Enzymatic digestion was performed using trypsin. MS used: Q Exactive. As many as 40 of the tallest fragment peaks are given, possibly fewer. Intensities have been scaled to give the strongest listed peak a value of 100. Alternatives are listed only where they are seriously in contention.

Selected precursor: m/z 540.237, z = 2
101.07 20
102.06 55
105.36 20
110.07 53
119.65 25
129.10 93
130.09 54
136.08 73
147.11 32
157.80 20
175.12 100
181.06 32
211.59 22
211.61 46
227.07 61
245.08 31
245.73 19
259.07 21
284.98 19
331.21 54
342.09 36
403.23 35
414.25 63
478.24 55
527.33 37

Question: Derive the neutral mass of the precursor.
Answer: From (m/z − 1.00728) × 2 we get 1078.459 Da.

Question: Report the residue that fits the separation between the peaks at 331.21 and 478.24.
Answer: The step is 147.03; methionine (M) with oxidation has residue mass 147.04 and matches it.

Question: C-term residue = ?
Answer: R = arginine.

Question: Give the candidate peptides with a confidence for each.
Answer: EDDELM[Oxidation]GVR
Probability: 0.99

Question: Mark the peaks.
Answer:
- y1, 175.12
- y3, 331.21
- y4, 478.24
- b2, 245.08
- y4-CH4SO, 414.25
- y5-CH4SO, 527.33
- b2-H2O, 227.07
- b3-H2O, 342.09
- a1, 102.06